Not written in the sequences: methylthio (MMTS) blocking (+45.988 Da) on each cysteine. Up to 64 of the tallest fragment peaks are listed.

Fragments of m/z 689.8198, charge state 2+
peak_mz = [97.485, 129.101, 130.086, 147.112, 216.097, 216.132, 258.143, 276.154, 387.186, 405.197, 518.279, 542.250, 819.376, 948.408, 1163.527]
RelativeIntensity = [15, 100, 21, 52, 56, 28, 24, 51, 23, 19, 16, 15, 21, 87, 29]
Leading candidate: TNSKEDADIEEK, very high
Chemical formula: C55H91N15O26
Calculated monoisotopic mass: 1377.6260 Da
Precursor mass error: -0.7 ppm
Matched intensity: 97%
Organism: Saccharomyces cerevisiae
Precursor neutral mass: 1377.625 Da
Order not shown by the fragments: T1-N2, S3-K4, D6-D8
Interpreted peaks: y1-18 at 129.101; y1-17 at 130.086; y1 at 147.112; b2 at 216.097; internal-SK at 216.132; y2-18 at 258.143; y2 at 276.154; y3-18 at 387.186; y3 at 405.197; y4 at 518.279; b5-18 at 542.250; y7 at 819.376; y8 at 948.408; y10 at 1163.527

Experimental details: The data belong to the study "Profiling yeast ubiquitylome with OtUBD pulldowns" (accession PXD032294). The specimen is from Saccharomyces cerevisiae. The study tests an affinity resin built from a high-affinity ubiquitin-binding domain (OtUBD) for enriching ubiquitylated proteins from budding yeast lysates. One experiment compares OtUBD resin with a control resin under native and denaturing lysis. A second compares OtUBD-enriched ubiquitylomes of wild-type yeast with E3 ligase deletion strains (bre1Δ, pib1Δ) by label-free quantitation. Experimental condition: material: whole cell lysate, affinity pulldown eluate; medium: YPD; time: mid-exponential phase. Enzyme: trypsin. Mass spectrometer: Q Exactive.